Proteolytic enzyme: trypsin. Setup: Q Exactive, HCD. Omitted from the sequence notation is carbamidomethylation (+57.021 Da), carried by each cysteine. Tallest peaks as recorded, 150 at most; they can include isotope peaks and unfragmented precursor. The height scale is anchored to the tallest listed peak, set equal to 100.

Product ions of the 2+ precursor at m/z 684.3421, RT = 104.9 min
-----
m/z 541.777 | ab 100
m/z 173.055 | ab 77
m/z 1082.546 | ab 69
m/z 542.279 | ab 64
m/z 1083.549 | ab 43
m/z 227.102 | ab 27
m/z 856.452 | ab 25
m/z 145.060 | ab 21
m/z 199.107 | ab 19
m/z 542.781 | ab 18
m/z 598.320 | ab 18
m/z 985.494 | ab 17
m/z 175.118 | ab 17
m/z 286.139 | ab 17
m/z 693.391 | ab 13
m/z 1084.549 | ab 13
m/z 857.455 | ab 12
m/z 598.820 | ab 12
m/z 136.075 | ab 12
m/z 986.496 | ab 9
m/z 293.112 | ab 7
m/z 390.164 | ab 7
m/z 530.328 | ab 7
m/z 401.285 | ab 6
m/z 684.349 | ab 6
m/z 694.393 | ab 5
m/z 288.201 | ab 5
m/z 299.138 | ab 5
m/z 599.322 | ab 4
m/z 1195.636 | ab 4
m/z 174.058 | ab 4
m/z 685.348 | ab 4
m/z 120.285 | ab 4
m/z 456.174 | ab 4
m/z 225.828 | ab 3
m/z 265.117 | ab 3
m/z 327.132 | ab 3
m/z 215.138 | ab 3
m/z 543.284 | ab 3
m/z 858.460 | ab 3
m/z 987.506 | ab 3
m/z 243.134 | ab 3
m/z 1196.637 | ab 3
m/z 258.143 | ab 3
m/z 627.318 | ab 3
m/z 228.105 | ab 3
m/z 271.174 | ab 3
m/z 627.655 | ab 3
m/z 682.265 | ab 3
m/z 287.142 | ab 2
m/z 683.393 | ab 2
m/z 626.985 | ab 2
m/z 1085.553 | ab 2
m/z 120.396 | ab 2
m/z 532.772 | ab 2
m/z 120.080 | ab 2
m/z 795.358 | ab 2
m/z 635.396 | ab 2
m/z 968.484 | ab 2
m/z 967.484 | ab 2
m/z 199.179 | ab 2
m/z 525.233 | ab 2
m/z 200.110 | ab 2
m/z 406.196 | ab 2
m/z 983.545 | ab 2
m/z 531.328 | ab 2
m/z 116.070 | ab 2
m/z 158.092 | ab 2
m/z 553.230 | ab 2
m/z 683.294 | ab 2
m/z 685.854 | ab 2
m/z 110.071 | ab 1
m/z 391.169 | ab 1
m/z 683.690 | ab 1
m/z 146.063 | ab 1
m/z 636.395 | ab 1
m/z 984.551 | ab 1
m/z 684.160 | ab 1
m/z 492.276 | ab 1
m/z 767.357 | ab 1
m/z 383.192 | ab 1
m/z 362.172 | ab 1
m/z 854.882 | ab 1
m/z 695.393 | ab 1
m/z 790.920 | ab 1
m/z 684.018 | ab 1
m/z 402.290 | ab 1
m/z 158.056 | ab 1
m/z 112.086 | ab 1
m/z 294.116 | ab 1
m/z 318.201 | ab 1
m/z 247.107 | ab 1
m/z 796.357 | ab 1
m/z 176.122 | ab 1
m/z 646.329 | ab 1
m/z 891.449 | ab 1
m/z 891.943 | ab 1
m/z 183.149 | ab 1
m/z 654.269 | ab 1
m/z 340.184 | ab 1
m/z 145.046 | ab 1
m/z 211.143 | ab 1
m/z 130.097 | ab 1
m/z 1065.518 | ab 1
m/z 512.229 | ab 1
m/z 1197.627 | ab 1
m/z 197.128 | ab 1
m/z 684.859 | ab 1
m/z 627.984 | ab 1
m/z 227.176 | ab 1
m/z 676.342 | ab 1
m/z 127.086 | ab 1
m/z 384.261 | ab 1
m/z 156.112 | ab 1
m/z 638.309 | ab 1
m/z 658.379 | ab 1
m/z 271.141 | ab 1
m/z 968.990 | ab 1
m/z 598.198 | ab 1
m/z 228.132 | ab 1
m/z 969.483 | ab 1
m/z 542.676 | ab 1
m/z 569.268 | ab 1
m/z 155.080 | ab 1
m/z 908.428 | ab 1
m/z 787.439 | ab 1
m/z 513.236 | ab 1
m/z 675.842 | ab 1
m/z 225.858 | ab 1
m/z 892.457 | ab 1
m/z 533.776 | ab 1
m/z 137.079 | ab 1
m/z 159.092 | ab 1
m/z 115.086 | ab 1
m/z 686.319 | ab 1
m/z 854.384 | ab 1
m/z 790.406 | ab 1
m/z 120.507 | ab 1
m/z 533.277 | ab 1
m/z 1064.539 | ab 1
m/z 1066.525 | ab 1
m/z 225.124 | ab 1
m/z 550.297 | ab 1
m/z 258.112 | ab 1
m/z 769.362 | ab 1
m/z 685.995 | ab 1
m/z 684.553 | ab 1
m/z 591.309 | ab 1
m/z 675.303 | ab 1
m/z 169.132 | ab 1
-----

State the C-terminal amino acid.
Arginine, i.e. R.

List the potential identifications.
[+43.0058]-ELPEYYELIR
ID confidence: 0.90

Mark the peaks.
112.086 → imm(R-NH3)
136.075 → imm(Y)
137.079 → imm(Y) 13C
145.060 → a1
146.063 → a1 13C
158.092 → y1-NH3
173.055 → b1
174.058 → b1 13C
175.118 → y1
176.122 → y1 13C
183.149 → int. LP-CO
199.107 → int. PE-CO
199.179 → int. LI-CO
200.110 → int. PE-CO 13C
211.143 → int. LP
215.138 → int. EL-CO
225.124 → int. EL-H2O
227.102 → int. PE
227.176 → int. LI
228.105 → int. PE 13C
243.134 → int. EL
258.143 → a2
265.117 → int. EY-CO
271.174 → y2-NH3
286.139 → b2
287.142 → b2 13C
288.201 → y2
293.112 → int. EY
294.116 → int. EY 13C
299.138 → int. YY-CO
327.132 → int. YY
340.184 → int. LPE
383.192 → b3
384.261 → y3-NH3
390.164 → int. PEY
391.169 → int. PEY 13C
401.285 → y3
402.290 → y3 13C
406.196 → int. YEL
456.174 → int. EYY
512.229 → b4
530.328 → y4
531.328 → y4 13C
532.772 → y8-H2O(2+)
533.277 → y8-H2O(2+) 13C
533.776 → y8-H2O(2+) 13C2
541.777 → y8(2+)
542.279 → y8(2+) 13C
542.781 → y8(2+) 13C2
543.284 → y8(2+) 13C3
553.230 → int. PEYY
598.320 → y9(2+)
598.820 → y9(2+) 13C
599.322 → y9(2+) 13C2
682.265 → int. PEYYE
693.391 → y5
694.393 → y5 13C
695.393 → y5 13C2
795.358 → int. PEYYEL
796.357 → int. PEYYEL 13C
856.452 → y6
857.455 → y6 13C
858.460 → y6 13C2
967.484 → y7-H2O
968.484 → y7-H2O 13C
969.483 → y7-H2O 13C2
985.494 → y7
986.496 → y7 13C
987.506 → y7 13C2
1064.539 → y8-H2O
1065.518 → y8-NH3
1066.525 → y8-NH3 13C
1082.546 → y8
1083.549 → y8 13C
1084.549 → y8 13C2
1085.553 → y8 13C3
1195.636 → y9
1196.637 → y9 13C

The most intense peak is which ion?
m/z 541.777 is due to y8(2+), that is, the last 8 residues (PEYYELIR), charge 2+.

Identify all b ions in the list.
b1, b2, b3 and b4.

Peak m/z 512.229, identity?
The peak at m/z 512.229 is assigned to b4, which represents the first 4 residues (ELPE), charge 1+.